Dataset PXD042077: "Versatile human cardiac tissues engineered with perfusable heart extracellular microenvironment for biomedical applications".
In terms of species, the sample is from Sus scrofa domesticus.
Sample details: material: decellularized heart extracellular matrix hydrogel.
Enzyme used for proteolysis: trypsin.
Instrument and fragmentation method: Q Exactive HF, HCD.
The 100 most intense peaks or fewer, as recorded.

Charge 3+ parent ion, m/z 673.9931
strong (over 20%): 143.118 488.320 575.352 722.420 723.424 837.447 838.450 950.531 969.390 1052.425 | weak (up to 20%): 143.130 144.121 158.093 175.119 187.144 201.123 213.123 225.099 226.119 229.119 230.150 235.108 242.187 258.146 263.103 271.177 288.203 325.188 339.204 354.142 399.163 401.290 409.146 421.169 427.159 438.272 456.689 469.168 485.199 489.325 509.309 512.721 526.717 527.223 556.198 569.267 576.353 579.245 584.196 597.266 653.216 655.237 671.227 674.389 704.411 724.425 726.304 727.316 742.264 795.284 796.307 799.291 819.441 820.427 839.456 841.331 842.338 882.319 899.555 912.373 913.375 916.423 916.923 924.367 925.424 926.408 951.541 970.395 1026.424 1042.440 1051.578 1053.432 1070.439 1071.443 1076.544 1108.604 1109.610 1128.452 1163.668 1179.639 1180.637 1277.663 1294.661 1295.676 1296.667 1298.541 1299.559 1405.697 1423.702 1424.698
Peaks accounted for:
y7 837.447
y6 722.420
a1 143.118
y5 575.352
y7 iso1 838.450
b10-H2O 1052.425
y4 488.320
y8 950.531
b9 969.390
y6 iso1 723.424
y1 175.119
y5 iso1 576.353
b7 841.331
b10-H2O iso1 1053.432
b8 912.373
y8 iso1 951.541
internal FS 235.108
b10-H2O++ 526.717
y10 1108.604
b6 726.304
b10 1070.439
y11 1179.639
b12 1298.541
y12 1294.661
b7++ 421.169
y4 iso1 489.325
b9 iso1 970.395
b7 iso1 842.338
b5 597.266
y2 288.203
b8 iso1 913.375
b9++ 485.199
internal DSHE 469.168
y2-NH3 271.177
y13 iso1 1424.698
b2 258.146
a5 569.267
b8++ 456.689
y12 iso1 1295.676
y1-NH3 158.093
y7-H2O 819.441
y17-NH3++ 916.923
y13 1423.702
y7 iso2 839.456
internal SL 201.123
internal SH 225.099
y3 401.290
y9 1051.578
y17++ 925.424
internal SHE 354.142
internal SDSH 427.159
b10-H2O++ iso1 527.223
y11 iso1 1180.637
internal LD 229.119
y7-NH3 820.427
y6 iso2 724.425
a2 230.150
y10 iso1 1109.610
b10 iso1 1071.443
a1 iso1 144.121
internal DF 263.103
a10 1042.440
y17-H2O++ 916.423
y13-H2O 1405.697
y6-H2O 704.411
Proposed peptide: [+57.0215]-ISDSHEDAGTLDFSSLLR
Confidence: low
Lower-ranked matches: ISDSH[+57.0215]EDAGTLDFSSLLR (very low)